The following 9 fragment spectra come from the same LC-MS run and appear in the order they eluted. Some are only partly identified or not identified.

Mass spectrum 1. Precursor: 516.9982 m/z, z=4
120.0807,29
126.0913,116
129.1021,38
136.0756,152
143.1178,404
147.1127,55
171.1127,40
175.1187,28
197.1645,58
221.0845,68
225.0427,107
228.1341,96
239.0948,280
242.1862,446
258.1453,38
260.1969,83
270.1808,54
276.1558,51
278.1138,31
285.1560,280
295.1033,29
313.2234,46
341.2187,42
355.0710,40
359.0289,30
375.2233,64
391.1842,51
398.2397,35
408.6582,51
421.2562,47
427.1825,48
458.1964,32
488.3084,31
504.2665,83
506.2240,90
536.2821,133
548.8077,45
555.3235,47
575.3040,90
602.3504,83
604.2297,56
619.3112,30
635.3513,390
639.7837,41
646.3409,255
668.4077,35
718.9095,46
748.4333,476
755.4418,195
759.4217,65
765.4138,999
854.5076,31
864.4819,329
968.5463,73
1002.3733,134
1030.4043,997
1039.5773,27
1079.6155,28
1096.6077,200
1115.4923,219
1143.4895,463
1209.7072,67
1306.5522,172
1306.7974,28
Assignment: M[Oxidation]HE[Dehydrated]AHPDVDIYIAALDEK
Certainty: uncertain, 60%
Could also be: M[Oxidation]HEAHPD[Dehydrated]VDIYIAALDEK - outside chance, 25%
Interpreted peaks (first sequence):
ion	m/z
y1-H2O	129.10
immonium Y	136.08
y1	147.11
y2-H2O	258.15
y2	276.16
y3	391.18
b7 2+	408.66
int PDVD	427.18
b8 2+	458.20
y4	504.27
y5	575.30
b5	604.23
y6	646.34
y7	759.42
b9	1030.40
a10	1115.49
b10	1143.49
b11	1306.55

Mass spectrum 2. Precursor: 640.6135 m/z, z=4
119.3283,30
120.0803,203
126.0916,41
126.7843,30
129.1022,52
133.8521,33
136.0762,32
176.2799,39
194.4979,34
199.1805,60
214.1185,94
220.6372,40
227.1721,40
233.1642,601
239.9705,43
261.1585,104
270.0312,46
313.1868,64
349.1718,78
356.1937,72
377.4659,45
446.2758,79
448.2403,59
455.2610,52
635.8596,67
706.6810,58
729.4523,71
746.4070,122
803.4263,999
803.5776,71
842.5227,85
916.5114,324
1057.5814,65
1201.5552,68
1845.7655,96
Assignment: FIGGVVNDPHKPVVAILGGAK[Acetyl]VSDK
Certainty: uncertain, 40%
Could also be: none
Interpreted peaks:
ion	m/z
immonium F	120.08
immonium K(ac)-NH3	126.09
y1-H2O	129.10
int VN	214.12
a2	233.16
b2	261.16
int VVN	313.19
y3	349.17
int GGAK[Acetyl]	356.19
y4	448.24
y7	746.41
y8	803.43
y9	916.51

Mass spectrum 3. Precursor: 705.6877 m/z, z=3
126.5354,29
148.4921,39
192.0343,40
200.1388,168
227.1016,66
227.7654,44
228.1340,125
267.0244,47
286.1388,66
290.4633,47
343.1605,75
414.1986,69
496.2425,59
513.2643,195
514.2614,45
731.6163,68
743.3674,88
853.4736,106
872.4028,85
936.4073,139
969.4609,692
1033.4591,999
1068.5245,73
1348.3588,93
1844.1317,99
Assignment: NIDAVINIEVPEEELM[Oxidation]NR with an M+1 precursor
Certainty: probable, 90%
Could also be: none
Interpreted peaks:
ion	m/z
a2	200.14
int PE	227.10
b2	228.13
int DAV	286.14
b3	343.16
b4	414.20
b5-NH3	496.24
b5	513.26
y6-CH4SO	743.37
b8	853.47
y7-CH4SO	872.40
y7	936.41
y8-CH4SO	969.46
y8	1033.46
y9-CH4SO	1068.52

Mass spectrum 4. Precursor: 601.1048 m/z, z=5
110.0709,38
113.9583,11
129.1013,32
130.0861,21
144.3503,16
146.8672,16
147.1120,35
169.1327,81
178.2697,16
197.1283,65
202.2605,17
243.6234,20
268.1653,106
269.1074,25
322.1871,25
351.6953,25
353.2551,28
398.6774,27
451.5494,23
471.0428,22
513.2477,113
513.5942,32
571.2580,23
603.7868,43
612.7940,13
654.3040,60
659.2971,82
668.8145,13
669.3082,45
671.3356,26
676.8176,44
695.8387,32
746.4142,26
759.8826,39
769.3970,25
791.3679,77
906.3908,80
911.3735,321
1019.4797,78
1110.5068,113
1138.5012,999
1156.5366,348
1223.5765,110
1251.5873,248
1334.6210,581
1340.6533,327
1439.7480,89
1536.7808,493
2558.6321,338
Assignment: M[Oxidation]VE[Dehydrated]GLMHDLNITIPVAIHLDHGSSFEK
Certainty: uncertain, 40%
Could also be: MVE[Dehydrated]GLM[Oxidation]HDLNITIPVAIHLDHGSSFEK - outside chance, 35%; M[Oxidation]VEGLMHD[Dehydrated]LNITIPVAIHLDHGSSFEK - outside chance, 10%
Interpreted peaks (first sequence):
ion	m/z
immonium H	110.07
y1-H2O	129.10
y1-NH3	130.09
y1	147.11
int PV-CO	169.13
int PV	197.13
int PVA	268.17
int MH	269.11
int AIH	322.19
b7 2+	398.68
y6	654.30
b12 2+	676.82
y14-H2O 2+	759.88
y7	791.37
y8	906.39
b8	911.37
y9	1019.48
a10	1110.51
b10	1138.50
y10	1156.54
b11	1251.59
b12-H2O	1334.62
y12	1340.65
y14	1536.78

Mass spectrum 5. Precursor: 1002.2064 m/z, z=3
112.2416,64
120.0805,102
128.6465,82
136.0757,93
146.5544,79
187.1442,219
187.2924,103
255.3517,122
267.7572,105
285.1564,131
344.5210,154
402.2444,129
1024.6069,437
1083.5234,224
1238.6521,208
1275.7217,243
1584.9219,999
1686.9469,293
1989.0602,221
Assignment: TISNIGSAGGQWFTPVINHPEVAILGIGR
Certainty: uncertain, 60%
Could also be: none
Interpreted peaks:
ion	m/z
immonium F	120.08
a2	187.14
int NIG	285.16
y4	402.24
y10	1024.61
y24 2+	1238.65
y12	1275.72
y15	1584.92

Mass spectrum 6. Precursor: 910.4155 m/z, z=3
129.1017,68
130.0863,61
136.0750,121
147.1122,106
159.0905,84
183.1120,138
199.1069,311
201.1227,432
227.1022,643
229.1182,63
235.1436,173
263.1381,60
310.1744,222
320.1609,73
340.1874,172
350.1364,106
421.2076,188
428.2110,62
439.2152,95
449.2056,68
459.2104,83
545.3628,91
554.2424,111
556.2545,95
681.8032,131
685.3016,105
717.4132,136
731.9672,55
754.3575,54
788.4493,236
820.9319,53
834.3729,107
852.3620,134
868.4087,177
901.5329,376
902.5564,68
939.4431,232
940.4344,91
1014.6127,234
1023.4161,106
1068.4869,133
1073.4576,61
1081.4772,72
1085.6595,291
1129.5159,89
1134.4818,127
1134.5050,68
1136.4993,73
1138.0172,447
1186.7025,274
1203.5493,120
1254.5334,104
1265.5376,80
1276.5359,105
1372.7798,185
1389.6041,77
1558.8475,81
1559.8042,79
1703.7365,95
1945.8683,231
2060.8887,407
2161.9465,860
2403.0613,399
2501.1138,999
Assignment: EVPELTDEIANELDAEANTVDEYK + a sodium ion in place of a proton (+21.982 Da) (site open)
Certainty: probable, 90%
Could also be: none
Interpreted peaks:
ion	m/z
y1-H2O	129.10
y1-NH3	130.09
immonium Y	136.08
y1	147.11
int PE-CO	199.11
a2	201.12
int PE	227.10
b2	229.12
y2	310.17
int PEL	340.19
y3-H2O	421.21
int EIAN	428.21
y3	439.22
int ELTD	459.21
y4	554.24
int PELTDE	685.30
y6	754.36
y22 3+	834.37
y15 2+	852.36
y7	868.41
y8	939.44
y9	1068.49
y19 2+	1081.48
y20-NH3 2+	1129.52
y20 2+	1138.02
y11	1276.54
y12	1389.60
y15	1703.74
y17	1945.87
y18	2060.89
y19	2161.95
b22-NH3	2403.06
y22	2501.11

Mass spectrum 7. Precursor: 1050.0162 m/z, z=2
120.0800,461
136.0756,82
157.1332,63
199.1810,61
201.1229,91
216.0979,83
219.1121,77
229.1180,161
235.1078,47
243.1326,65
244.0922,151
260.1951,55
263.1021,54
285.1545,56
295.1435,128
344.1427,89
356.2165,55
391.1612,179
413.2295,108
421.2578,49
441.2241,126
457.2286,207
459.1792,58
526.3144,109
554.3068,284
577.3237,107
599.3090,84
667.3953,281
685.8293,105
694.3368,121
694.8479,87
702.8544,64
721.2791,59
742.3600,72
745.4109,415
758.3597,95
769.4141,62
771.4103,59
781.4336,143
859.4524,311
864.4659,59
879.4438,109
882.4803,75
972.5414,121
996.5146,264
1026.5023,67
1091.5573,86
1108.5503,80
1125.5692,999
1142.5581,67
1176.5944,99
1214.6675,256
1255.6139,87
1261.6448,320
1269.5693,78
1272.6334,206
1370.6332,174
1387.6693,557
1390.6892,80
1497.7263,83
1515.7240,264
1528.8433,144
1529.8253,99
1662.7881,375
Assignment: FVGHLINTNEFDQFFAIS
Certainty: uncertain, 50%
Could also be: FVGHIINTNEFDQFFAIS - uncertain, 50%
Interpreted peaks (first sequence):
ion	m/z
immonium F	120.08
y2-H2O	201.12
int NT	216.10
int FA	219.11
int FD-CO	235.11
int NE	244.09
int FD	263.10
int FF	295.14
int NEF	391.16
a4	413.23
int GHLI	421.26
b4	441.22
int NTNE	459.18
a5	526.31
b5	554.31
b6	667.40
b12-NH3 2+	685.83
b12 2+	694.34
b13 2+	758.36
b7	781.43
b8-H2O	864.47
b8	882.48
b9	996.51
b10-NH3	1108.55
b10	1125.57
b11-NH3	1255.61
b11	1272.63
b12-NH3	1370.63
b12	1387.67
b13-H2O	1497.73
b13	1515.72
b14	1662.79

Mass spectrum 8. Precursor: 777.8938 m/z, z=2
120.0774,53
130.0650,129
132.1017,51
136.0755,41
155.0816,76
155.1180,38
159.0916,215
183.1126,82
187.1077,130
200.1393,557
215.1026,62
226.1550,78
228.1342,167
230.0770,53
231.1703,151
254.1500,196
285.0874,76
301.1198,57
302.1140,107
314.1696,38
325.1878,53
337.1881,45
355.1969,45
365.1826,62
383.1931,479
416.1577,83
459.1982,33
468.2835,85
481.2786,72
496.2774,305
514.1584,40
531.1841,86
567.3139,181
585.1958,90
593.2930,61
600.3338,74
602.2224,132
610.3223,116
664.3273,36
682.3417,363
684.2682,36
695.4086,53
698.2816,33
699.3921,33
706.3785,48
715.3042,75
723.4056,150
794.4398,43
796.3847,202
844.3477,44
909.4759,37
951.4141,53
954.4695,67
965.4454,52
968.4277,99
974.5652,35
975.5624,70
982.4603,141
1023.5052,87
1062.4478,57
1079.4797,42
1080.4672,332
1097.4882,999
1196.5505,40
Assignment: NLPGVEIADNWDVL
Certainty: secure, 99%
Could also be: none
Interpreted peaks:
ion	m/z
y1	132.10
immonium W	159.09
a2	200.14
b2	228.13
y2	231.17
int PGV	254.15
int EIA	314.17
b3	325.19
b4-NH3	365.18
int PGVE	383.19
int DNW	416.16
b5	481.28
int PGVEI	496.28
int DNWD	531.18
int PGVEIA	567.31
b6-NH3	593.29
b6	610.32
a7	695.41
b7-NH3	706.38
b7	723.41
b8	794.44
b9	909.48
b10	1023.51

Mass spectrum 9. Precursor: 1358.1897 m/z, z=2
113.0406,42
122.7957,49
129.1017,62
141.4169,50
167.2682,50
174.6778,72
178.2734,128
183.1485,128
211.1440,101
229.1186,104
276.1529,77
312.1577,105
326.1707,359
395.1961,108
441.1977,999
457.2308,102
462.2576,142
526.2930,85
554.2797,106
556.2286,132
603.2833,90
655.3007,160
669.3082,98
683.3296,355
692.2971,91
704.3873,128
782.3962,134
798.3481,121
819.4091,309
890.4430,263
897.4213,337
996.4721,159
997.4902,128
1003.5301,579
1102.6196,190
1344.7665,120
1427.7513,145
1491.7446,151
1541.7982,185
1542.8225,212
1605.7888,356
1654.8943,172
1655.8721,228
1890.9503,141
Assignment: VDPIDDIEVINM[Oxidation]ELVLADLESVEK with an M+1 precursor
Certainty: secure, 99%
Could also be: none
Interpreted peaks:
ion	m/z
y1-H2O	129.10
y2	276.15
b3	312.16
int DPI	326.17
int DPID	441.20
int IDDI	457.23
y4	462.26
int PIDDI	554.28
b6	655.30
y6	704.39
y7	819.41
y8	890.44
b8	897.42
b9	996.47
y9	1003.53
y10	1102.62
y13	1491.74
y14-CH4SO	1541.80
y14	1605.79
y15-CH4SO	1654.89

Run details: The sample was taken from Staphylococcus aureus. Protease: trypsin. Instrument = Orbitrap Fusion Lumos.